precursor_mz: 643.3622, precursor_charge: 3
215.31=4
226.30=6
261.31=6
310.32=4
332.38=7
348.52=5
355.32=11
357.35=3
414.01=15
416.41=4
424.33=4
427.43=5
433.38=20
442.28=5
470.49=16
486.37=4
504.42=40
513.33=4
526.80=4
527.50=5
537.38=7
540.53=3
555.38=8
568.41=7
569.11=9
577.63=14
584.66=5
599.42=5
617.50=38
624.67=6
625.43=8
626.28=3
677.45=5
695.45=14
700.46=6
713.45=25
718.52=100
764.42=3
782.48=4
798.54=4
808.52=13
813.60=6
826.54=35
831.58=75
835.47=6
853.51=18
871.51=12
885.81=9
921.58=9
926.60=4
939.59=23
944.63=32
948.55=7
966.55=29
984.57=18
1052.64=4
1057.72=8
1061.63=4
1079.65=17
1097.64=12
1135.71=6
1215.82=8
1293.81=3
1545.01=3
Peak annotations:
* 261.31 = y2 +NK
* 332.38 = y3 +A
* 433.38 = y4 +T
* 504.42 = y5 +A
* 617.50 = y6 +L
* 718.52 = y7 +T
* 831.58 = y8 +I
* 944.63 = y9 +L
* 1057.72 = y10 +L
* 1215.82 = y12 +SA
* 1545.01 = y15 +ESI
* 885.81 = y17 2+ +PQ
* 513.33 = b5
* 713.45 = b7 +SI
* 871.51 = b9 +SA
* 984.57 = b10 +L
* 1097.64 = b11 +L
* 486.37 = y5-H2O
* 700.46 = y7-H2O
* 813.60 = y8-H2O
* 695.45 = b7-H2O
* 782.48 = b8-H2O
* 853.51 = b9-H2O
* 427.43 = b9-H2O 2+
* 966.55 = b10-H2O
* 1079.65 = b11-H2O
* 540.53 = b11-H2O 2+
* 1293.81 = b13-H2O
Likeliest peptide: GTPQESISALLITLATANK 99%
Modified residues: none
Calculated mass: 1927.0626 Da
Share of listed intensity explained: 65%
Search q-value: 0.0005
Precursor neutral mass: 1927.065 Da
Order taken from the database: G1-T2, P3-Q4, S6-I7, S8-A9, N18-K19

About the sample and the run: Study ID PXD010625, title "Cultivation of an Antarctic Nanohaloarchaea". The proteins underwent trypsin digestion. Instrument | Orbitrap Fusion Lumos. Fragment tolerance: 0.5 m/z.